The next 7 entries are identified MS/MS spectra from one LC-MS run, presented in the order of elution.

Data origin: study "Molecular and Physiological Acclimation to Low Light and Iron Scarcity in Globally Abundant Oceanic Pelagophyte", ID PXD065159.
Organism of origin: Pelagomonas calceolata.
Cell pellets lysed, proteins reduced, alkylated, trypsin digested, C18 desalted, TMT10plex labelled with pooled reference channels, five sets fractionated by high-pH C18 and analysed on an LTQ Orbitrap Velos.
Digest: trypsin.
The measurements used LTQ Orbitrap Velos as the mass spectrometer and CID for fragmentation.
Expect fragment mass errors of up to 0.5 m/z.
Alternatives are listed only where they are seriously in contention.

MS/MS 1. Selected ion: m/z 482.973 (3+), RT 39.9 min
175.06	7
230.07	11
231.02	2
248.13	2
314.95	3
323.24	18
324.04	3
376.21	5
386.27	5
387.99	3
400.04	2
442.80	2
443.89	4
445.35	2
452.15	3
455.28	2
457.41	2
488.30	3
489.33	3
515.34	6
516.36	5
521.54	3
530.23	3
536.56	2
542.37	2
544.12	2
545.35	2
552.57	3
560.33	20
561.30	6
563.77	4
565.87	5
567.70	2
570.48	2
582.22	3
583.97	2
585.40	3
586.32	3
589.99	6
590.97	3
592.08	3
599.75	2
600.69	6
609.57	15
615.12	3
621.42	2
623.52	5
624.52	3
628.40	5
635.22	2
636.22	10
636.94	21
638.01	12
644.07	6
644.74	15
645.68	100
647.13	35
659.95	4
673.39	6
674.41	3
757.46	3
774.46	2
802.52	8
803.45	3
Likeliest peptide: [TMT6plex]-SATALEIK[TMT6plex]R
Probability: 99%
Annotation: 645.68 (y3), 636.94 (b8^2+), 560.33 (b4), 323.24 (y3^2+), 802.52 (b6), 175.06 (y1), 673.39 (b5), 561.30 (b4 13C), 489.33 (b3), 803.45 (b6 13C), 674.41 (b5 13C), 774.46 (y4)

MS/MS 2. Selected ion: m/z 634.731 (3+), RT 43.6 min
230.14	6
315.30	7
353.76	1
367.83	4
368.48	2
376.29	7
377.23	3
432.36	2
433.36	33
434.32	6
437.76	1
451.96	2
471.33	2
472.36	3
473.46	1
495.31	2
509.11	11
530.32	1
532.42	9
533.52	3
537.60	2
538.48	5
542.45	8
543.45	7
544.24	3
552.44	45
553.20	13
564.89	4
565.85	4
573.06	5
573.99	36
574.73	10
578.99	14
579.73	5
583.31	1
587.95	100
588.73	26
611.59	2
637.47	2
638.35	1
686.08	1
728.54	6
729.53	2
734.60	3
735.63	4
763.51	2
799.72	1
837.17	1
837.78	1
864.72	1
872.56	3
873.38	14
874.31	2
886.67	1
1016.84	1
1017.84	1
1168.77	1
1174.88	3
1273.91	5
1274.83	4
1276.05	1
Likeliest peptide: [TMT6plex]-FK[TMT6plex]PANSAVPVGK[TMT6plex]
Probability: 99%
Annotation: 587.95 (b7^2+), 552.44 (b6^2+), 433.36 (y2), 578.99 (b7-H2O^2+), 509.11 (b5^2+), 532.42 (y3), 315.30 (y4^2+), 376.29 (y1), 434.32 (y2 13C), 728.54 (y5), 1273.91 (b8), 367.83 (b2^2+), 1274.83 (b8 13C), 735.63 (b10^2+), 533.52 (y3 13C), 1174.88 (b7), 734.60 (b2), 451.96 (b4^2+), 729.53 (y5 13C), 1168.77 (y10)

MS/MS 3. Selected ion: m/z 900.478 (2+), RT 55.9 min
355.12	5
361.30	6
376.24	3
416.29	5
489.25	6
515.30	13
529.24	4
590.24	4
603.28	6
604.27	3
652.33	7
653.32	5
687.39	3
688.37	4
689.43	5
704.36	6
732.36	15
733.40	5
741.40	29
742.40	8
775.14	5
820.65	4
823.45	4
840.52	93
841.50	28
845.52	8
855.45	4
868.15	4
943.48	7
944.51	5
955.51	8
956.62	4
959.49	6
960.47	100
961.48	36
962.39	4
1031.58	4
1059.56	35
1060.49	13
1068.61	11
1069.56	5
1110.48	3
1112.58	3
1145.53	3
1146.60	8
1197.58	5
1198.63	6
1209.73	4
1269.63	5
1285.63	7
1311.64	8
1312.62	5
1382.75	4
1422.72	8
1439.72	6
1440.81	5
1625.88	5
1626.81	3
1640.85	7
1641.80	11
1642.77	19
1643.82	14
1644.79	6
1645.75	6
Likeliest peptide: [TMT6plex]-MQNELDVPEQIVR
Probability: 99%
Annotation: 960.47 (b6), 840.52 (y7), 961.48 (b6 13C), 1059.56 (b7), 741.40 (y6), 841.50 (y7 13C), 732.36 (b4), 1060.49 (b7 13C), 515.30 (y4), 1068.61 (y9), 845.52 (b5), 742.40 (y6 13C), 955.51 (y8), 1311.64 (y11), 1422.72 (y12-NH3), 1285.63 (b9), 943.48 (b6-NH3), 361.30 (b1), 704.36 (a4), 603.28 (b3), 489.25 (b2), 1439.72 (y12), 1440.81 (y12 13C), 733.40 (b4 13C), 1197.58 (y10), 1069.56 (y9 13C), 1625.88 (b12), 944.51 (b6-NH3 13C), 1312.62 (y11 13C), 823.45 (y7-NH3), 956.62 (y8 13C), 1031.58 (a7), 1626.81 (b12 13C)

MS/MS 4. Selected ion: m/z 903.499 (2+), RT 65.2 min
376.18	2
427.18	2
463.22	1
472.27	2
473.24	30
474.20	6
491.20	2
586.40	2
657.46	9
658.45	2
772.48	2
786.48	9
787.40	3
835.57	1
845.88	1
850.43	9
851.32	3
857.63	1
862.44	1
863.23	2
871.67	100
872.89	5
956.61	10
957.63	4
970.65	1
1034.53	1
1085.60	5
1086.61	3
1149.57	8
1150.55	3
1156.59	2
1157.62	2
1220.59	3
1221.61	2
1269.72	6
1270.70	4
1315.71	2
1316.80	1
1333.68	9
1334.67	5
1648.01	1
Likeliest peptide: [TMT6plex]-M[Oxidation]NPFDALDAIPK[TMT6plex]
Probability: 99%
Annotation: 473.24 (y2 or b2-H2O), 956.61 (y7), 657.46 (y4), 1333.68 (b10), 850.43 (b5), 1149.57 (b8), 1334.67 (b10 13C), 957.63 (y7 13C), 851.32 (b5 13C), 1220.59 (b9), 1150.55 (b8 13C), 1221.61 (b9 13C), 772.48 (y5), 586.40 (y3), 1034.53 (b7), 463.22 (a2)

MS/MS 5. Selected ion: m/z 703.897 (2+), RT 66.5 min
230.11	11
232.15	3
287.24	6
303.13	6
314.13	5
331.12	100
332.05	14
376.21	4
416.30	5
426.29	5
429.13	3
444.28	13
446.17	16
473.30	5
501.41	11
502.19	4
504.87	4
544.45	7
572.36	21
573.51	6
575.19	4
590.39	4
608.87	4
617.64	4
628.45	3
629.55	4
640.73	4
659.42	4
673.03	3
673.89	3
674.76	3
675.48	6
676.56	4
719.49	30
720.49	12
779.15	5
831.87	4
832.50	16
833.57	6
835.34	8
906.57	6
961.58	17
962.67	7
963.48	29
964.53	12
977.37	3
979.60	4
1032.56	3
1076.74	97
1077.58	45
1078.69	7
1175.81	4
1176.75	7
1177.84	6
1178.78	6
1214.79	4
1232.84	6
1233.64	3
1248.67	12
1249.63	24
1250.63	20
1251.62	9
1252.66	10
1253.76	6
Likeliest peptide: [TMT6plex]-TLGAFLEDVGR
Probability: 99%
Annotation: 331.12 (y3 or b1), 1076.74 (y10), 1077.58 (y10 13C), 719.49 (b5), 963.48 (y9), 572.36 (b4), 961.58 (b7), 446.17 (y4), 832.50 (b6), 444.28 (b2), 720.49 (b5 13C), 964.53 (y9 13C), 501.41 (b3), 835.34 (y7), 962.67 (b7 13C), 544.45 (a4), 573.51 (b4 13C), 833.57 (b6 13C), 906.57 (y8), 1232.84 (b10), 303.13 (a1), 473.30 (a3), 416.30 (a2), 426.29 (b2-H2O), 314.13 (y3-NH3), 575.19 (y5), 1175.81 (b9), 1214.79 (b10-H2O), 429.13 (y4-NH3), 232.15 (y2)

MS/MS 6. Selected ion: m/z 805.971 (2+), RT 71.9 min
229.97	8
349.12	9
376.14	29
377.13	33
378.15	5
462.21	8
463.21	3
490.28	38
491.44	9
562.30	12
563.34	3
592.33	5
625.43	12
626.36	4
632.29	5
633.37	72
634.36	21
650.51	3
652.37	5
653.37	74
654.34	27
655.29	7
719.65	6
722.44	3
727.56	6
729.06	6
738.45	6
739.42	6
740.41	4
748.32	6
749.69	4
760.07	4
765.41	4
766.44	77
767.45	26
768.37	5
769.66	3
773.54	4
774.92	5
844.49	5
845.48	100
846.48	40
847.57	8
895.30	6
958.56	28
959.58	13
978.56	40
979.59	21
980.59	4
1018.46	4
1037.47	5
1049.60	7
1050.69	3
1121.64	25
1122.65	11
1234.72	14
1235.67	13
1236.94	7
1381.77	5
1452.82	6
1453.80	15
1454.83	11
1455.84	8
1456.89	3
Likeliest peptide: [TMT6plex]-FLYLPDAWK[TMT6plex]
Probability: 99%
Annotation: 845.48 (y5), 766.44 (b4), 653.37 (b3), 633.37 (y3), 978.56 (b6), 846.48 (y5 13C), 490.28 (b2), 377.13 (b1), 376.14 (y1), 958.56 (y6), 654.34 (b3 13C), 767.45 (b4 13C), 1121.64 (y7), 979.59 (b6 13C), 634.36 (y3 13C), 1234.72 (y8), 959.58 (y6 13C), 1235.67 (b8), 562.30 (y2), 625.43 (a3), 1122.65 (y7 13C), 491.44 (b2 13C), 349.12 (a1), 462.21 (a2), 1049.60 (b7), 738.45 (a4), 378.15 (b1 13C), 1050.69 (b7 13C), 563.34 (y2 13C)

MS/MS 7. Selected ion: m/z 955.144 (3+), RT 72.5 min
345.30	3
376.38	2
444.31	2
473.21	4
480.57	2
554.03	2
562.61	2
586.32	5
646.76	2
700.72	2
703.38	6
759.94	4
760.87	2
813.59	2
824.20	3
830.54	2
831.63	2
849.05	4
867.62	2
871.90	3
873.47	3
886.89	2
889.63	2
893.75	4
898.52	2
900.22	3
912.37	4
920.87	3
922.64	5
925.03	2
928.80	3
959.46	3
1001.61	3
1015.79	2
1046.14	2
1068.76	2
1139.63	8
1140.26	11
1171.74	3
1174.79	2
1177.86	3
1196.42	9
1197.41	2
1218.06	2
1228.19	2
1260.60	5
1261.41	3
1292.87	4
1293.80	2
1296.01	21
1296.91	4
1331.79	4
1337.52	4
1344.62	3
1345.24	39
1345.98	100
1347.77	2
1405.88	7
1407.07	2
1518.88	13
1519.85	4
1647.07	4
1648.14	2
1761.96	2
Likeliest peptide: [TMT6plex]-ALGDDEEFADIIGADSSDNILQAVR
Probability: 99%
Annotation: 1345.24 (b24^2+), 1296.01 (b23^2+), 1518.88 (b12), 1196.42 (b21^2+), 1405.88 (b11), 759.94 (b12^2+), 473.21 (y4), 1519.85 (b12 13C), 1647.07 (b14), 1292.87 (b10), 1177.86 (b9), 928.80 (y8), 345.30 (y3), 824.20 (b14^2+), 1407.07 (b11 13C), 1015.79 (y9), 813.59 (y7), 1293.80 (b10 13C), 1648.14 (b14 13C), 830.54 (b6), 925.03 (b16^2+), 1761.96 (b15)